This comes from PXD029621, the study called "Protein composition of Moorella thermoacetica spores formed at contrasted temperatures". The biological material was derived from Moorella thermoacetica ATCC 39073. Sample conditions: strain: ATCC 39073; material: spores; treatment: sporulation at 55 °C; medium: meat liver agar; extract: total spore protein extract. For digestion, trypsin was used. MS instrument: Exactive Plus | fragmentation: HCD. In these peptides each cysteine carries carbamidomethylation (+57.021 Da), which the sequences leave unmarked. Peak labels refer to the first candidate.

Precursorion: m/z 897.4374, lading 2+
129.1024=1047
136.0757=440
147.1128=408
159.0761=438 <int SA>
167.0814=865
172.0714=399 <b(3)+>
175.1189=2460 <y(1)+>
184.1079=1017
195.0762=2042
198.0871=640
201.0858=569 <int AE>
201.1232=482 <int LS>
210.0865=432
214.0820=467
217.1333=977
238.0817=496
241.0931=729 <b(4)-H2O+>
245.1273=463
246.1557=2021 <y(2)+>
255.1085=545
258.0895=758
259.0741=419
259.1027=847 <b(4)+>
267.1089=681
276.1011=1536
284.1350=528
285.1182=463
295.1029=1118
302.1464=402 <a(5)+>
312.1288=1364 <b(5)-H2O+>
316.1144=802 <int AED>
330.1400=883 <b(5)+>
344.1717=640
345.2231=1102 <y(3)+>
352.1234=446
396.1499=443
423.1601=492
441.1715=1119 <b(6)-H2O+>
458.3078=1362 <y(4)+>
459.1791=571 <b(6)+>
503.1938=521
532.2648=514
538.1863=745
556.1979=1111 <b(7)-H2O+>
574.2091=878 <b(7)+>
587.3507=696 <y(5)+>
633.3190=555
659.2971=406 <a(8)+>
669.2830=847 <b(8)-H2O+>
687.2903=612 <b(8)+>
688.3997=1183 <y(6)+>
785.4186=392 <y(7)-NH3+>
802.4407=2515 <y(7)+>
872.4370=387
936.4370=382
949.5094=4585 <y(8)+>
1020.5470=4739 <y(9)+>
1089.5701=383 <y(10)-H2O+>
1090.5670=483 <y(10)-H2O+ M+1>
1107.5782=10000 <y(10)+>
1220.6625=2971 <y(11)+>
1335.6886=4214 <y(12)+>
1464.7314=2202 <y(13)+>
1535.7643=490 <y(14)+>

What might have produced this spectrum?
GGGSAEDLSAFNTELVAR (confidence 0.99)